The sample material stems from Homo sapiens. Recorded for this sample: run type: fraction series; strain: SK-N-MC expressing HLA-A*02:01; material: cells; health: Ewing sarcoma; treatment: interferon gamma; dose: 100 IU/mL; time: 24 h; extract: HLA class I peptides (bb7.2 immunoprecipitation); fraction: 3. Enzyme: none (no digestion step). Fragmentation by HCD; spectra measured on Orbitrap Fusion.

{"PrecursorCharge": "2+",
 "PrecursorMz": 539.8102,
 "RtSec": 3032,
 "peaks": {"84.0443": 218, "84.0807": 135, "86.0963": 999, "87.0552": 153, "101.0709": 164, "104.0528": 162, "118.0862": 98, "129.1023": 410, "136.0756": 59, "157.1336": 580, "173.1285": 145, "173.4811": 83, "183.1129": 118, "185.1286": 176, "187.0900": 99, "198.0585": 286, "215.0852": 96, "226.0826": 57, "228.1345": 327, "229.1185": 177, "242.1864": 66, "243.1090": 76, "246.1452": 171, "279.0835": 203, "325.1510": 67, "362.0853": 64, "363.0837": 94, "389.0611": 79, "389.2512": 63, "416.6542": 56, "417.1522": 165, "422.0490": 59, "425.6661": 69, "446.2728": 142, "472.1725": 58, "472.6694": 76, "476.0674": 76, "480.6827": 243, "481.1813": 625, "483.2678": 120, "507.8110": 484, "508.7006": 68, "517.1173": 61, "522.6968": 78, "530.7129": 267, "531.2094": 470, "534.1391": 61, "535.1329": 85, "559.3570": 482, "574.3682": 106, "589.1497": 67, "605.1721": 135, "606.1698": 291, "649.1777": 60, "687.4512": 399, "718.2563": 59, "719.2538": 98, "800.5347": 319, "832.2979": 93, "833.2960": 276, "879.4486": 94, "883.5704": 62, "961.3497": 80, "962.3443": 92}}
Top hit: M[Oxidation]MLKGITRL 75%; else MM[Oxidation]LKGITRL 20%
The fragments leave the site open.
Protein: Small ribosomal subunit protein mS29 (DAP3, P51398); Protein positions: 1-9
What each peak is, taking the likeliest candidate: 84.08 is K-17 immonium, 86.10 is L/I immonium, 104.05 is M immonium, 215.09 is b2-64, 279.08 is b2, 389.25 is y3, 507.81 is parent-64^2, 559.36 is y5, 687.45 is y6, 800.53 is y7